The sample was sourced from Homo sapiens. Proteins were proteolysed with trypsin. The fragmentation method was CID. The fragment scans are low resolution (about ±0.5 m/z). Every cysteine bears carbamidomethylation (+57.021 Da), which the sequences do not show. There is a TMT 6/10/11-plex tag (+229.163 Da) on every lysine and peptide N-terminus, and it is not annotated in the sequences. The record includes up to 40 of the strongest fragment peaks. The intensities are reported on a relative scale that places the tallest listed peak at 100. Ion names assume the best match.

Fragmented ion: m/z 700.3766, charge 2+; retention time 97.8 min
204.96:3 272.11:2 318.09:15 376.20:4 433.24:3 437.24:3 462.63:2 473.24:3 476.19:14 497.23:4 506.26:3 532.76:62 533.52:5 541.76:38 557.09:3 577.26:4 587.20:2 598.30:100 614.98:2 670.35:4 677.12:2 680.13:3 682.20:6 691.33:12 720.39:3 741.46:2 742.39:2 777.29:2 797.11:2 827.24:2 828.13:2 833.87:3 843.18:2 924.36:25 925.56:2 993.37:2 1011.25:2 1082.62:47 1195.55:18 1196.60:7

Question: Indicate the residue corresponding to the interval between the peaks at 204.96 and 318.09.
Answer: A difference of 113.13 is observed; it matches leucine or isoleucine (L/I), residue mass 113.08.

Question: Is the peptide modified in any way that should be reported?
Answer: No, there is none to report.

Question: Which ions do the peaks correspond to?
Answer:
* 204.96 = y1
* 318.09 = y2
* 476.19 = y4
* 680.13 = y6
* 843.18 = y7
* 720.39 = b4
* 777.29 = b5
* 924.36 = b6
* 1082.62 = b8
* 1195.55 = b9
* 993.37 = b7-H2O
* 691.33 = prec-H2O++
* 925.56 = b6 isotope
* 1196.60 = b9 isotope

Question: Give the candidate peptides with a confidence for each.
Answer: IDVYGFSALW
How sure: very high, 99%

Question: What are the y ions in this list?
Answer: y1, y2, y4, y6 and y7.

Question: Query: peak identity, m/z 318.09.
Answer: The ion observed at m/z 318.09 is y2. It represents the last 2 residues (LW), charge 1+.